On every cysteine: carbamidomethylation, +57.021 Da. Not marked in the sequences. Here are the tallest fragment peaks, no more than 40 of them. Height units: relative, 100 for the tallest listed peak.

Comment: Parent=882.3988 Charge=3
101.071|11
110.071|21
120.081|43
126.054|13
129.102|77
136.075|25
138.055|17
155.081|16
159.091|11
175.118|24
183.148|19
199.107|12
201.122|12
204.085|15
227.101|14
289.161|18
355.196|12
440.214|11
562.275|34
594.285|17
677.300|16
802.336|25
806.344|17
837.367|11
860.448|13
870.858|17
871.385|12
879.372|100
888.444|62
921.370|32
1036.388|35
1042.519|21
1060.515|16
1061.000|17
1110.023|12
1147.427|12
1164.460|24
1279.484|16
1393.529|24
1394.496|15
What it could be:
1. PEKDLTGFPGPLNDQDN[+0.9840]EDCINR 99%
Precursor mass error: +1.3 ppm
Explained intensity: 68%
Observed mass: 2644.175 Da
Residues the ladder does not order: P1-E2, D4-F8, P9-G10, P11-L12, C20-I21
Marked peaks: [(175.118, "y_1"), (289.161, "y_2"), (562.275, "y_4"), (677.300, "y_5"), (806.344, "y_6"), (921.370, "y_7"), (1036.388, "y_8"), (1164.460, "y_9"), (1279.484, "y_10"), (1393.529, "y_11"), (802.336, "y_13^2+"), (879.372, "y_15^2+"), (227.101, "b_2"), (355.196, "b_3"), (888.444, "b_8"), (1042.519, "b_10"), (1147.427, "y_9-17"), (870.858, "y_15-17^2+"), (199.107, "a_2"), (860.448, "a_8"), (155.081, "PG internal"), (440.214, "PLND internal"), (594.285, "PGPLND internal"), (101.071, "immonium Q"), (120.081, "immonium F")]

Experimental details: Sample origin: Homo sapiens. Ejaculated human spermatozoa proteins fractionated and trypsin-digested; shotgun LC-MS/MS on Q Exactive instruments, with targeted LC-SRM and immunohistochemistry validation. The sample: material: ejaculated spermatozoa. Fragmentation | HCD.